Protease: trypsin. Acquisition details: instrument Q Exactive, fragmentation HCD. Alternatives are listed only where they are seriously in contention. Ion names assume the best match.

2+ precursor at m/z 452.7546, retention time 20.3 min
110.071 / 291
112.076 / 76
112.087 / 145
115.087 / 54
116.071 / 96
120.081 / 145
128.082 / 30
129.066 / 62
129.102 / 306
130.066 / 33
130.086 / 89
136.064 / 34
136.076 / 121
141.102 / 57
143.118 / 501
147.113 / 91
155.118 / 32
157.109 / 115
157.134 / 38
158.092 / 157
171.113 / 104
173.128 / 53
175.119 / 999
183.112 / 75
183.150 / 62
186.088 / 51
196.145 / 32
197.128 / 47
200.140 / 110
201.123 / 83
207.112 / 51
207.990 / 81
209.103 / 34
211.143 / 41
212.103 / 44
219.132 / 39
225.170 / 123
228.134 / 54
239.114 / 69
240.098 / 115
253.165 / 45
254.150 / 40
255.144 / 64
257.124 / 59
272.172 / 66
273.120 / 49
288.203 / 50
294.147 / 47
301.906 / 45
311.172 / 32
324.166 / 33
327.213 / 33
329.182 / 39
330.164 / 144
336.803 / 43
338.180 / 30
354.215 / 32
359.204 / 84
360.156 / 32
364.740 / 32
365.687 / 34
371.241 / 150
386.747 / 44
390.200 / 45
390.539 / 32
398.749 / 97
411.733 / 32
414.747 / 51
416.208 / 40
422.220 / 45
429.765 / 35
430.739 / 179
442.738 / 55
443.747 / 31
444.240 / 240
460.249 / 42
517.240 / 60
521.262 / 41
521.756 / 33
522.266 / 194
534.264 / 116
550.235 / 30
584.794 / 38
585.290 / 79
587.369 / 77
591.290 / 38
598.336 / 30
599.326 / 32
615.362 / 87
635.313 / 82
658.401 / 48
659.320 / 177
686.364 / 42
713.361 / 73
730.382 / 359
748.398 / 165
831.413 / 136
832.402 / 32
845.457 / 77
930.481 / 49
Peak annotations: y1 = 175.119, y4 = 534.264, y5 = 635.313, y6 = 748.398, b3 = 371.241, b5 = 615.362, b6 = 730.382, y1-H2O = 157.109, y1-NH3 = 158.092, y2-NH3 = 273.120, y4-NH3 = 517.240, b2-NH3 = 253.165, b3-NH3 = 354.215, b5-NH3 = 598.336, b6-NH3 = 713.361, a5 = 587.369, p-H2O++ = 443.747, p-NH3++ = 444.240, internal PFD = 360.156, imm. R-NH3 = 112.087, imm. F = 120.081
Ranking: {"RLTPFDR": "99%"}
Modifications: none | Chemical formula: C40H65N13O11 | Precursor error: +2.2 ppm | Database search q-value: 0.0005